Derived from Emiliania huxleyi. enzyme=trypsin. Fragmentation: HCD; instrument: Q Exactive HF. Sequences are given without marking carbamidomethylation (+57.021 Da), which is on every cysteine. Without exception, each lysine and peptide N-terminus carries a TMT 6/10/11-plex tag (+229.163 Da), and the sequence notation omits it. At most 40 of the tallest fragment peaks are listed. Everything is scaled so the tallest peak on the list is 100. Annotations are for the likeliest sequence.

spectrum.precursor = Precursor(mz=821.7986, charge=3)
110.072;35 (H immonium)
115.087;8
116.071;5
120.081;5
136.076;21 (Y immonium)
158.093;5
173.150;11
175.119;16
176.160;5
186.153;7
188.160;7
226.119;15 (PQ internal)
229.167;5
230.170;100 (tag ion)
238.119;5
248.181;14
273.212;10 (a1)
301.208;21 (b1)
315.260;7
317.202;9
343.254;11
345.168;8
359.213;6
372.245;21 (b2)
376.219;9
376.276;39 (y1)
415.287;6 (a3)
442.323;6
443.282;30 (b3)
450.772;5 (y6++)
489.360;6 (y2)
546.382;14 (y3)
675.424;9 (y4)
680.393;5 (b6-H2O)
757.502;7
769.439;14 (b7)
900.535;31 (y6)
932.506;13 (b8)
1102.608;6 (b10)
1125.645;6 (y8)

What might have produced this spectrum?
AAAPGTAYLGVHPQPQEGLK, 0.99

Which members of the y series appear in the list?
y1, y2, y3, y4, y6 and y8.

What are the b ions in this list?
b1, b2, b3, b7, b8 and b10.